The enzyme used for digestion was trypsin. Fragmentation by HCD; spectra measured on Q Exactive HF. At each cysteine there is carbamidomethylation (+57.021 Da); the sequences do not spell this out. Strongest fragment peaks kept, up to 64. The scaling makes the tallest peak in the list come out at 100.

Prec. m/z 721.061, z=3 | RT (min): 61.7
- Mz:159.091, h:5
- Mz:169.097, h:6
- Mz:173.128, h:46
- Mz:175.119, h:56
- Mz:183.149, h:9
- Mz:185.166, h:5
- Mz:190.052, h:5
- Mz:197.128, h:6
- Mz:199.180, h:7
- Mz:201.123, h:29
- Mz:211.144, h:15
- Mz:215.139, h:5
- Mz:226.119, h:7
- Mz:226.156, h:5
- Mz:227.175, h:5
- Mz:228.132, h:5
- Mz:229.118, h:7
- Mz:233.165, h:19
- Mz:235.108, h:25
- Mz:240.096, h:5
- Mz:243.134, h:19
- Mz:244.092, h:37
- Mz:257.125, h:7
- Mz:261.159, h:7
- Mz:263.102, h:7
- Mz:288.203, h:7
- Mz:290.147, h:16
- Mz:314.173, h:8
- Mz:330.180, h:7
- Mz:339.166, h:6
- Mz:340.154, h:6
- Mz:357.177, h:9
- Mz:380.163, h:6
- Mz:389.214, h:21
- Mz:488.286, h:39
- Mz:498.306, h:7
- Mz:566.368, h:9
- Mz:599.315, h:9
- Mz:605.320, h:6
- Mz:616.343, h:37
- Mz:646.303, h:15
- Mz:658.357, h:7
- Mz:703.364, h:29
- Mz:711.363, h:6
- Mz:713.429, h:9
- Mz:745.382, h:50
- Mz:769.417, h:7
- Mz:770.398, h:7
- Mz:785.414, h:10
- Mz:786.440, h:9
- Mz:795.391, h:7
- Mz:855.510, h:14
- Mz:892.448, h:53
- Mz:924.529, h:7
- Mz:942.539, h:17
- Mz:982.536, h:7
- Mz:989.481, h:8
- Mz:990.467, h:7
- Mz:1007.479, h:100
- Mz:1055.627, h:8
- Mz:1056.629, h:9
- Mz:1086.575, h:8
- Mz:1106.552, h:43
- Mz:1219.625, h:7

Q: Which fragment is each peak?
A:
  175.12 y1
  290.15 y2
  389.21 y3
  488.29 y4
  616.34 y5
  745.38 y6
  892.45 y7
  1007.48 y8
  1106.55 y9
  1219.63 y10
  498.31 b4
  855.51 b7
  942.54 b8
  1055.63 b9
  599.32 y5-17
  989.48 y8-18
  990.47 y8-17
  924.53 b8-18
  173.13 int SL-28
  183.15 int PL-28
  201.12 int SL
  211.14 int PL
  226.12 int QP
  228.13 int QV
  233.17 int LF-28
  235.11 int FS
  257.13 int QQ
  261.16 int LF
  263.10 int DF
  314.17 int VVD
  339.17 int EQV-18
  357.18 int EQV
  1056.63 b9 isotope

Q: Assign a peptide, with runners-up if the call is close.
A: LKQQPLFSLVDFEQVVDR (99%)

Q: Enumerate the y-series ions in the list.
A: y1, y2, y3, y4, y5, y6, y7, y8, y9 and y10.

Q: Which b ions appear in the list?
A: b4, b7, b8 and b9.

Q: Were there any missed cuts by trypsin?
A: Yes, 1: after K2.

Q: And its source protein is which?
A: Gamma-tubulin complex component 4 (TUBGCP4, Q9UGJ1), residues 314 to 331.